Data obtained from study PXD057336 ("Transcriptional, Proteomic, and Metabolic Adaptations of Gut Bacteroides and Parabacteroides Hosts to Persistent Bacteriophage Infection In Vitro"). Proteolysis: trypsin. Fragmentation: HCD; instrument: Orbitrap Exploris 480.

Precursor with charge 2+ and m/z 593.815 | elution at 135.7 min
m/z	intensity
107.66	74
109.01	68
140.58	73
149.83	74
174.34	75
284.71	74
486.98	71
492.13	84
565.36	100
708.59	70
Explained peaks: 565.36 is y4
Candidates:
#1 SYNKEYRVK 60%
#2 something unlisted 40%
Precursor neutral mass: 1185.615 Da